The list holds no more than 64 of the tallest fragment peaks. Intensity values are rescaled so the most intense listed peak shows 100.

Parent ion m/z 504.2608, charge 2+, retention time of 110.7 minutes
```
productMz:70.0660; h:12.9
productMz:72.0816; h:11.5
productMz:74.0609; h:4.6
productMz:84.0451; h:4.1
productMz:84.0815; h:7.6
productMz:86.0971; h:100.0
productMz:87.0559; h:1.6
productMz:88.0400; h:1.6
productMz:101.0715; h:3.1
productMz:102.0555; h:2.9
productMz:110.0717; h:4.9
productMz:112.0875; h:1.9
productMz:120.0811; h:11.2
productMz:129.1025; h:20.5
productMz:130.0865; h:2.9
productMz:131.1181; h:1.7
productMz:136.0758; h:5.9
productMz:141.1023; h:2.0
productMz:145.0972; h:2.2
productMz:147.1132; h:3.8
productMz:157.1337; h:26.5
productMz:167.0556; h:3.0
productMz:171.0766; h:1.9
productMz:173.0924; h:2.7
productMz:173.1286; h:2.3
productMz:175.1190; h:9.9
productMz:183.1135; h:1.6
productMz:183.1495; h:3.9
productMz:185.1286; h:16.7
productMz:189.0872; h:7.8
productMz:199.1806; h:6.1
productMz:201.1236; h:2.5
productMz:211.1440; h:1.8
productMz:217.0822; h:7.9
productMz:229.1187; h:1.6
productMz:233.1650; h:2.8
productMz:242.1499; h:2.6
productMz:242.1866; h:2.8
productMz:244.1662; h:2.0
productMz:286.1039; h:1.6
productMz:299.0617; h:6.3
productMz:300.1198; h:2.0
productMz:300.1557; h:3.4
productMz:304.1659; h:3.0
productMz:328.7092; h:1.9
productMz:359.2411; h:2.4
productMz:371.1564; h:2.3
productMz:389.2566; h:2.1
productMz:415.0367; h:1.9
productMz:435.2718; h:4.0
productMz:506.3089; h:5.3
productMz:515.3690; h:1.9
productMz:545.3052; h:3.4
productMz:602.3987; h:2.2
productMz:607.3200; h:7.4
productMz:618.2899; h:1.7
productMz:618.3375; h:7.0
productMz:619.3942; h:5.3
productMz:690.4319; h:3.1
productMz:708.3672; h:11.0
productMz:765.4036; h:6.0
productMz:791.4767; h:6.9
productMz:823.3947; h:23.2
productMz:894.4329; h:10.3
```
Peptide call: LADTGDLFR
Match probability: 99%
Close rivals: none
Mods: none
Molecular formula: C44H70N12O15
Monoisotopic mass: 1006.5084 Da
Precursor error: -1.3 ppm
Bond coverage: 6 of 8
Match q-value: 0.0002
Marked peaks: 86.0971 (imm(L/I)) | 157.1337 (a2) | 823.3947 (y7) | 185.1286 (b2) | 120.0811 (imm(F)) | 708.3672 (y6) | 894.4329 (y8) | 175.1190 (y1) | 607.3200 (y5) | 74.0609 (imm(T)) | 435.2718 (y3) | 300.1557 (b3) | 304.1659 (y5 2+) | 201.1236 (int(DL-CO)) | 112.0875 (imm(R-NH3)) | 88.0400 (imm(D)) | 229.1187 (int(DL))
Probable co-eluting peptide: SETALFIAR (2+, m/z 504.28): 217.0822 (b2) | 359.2411 (y3) | 506.3089 (y4) | 619.3942 (y5) | 690.4319 (y6) | 791.4767 (y7)

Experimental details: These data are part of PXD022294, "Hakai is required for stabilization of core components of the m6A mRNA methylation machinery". organism=Drosophila melanogaster. Sample details: strain: S2R+; material: cells; genotype: control knockdown (lacZ dsRNA). Proteins were subjected to digestion with trypsin. Recorded with HCD fragmentation (instrument: Q Exactive Plus).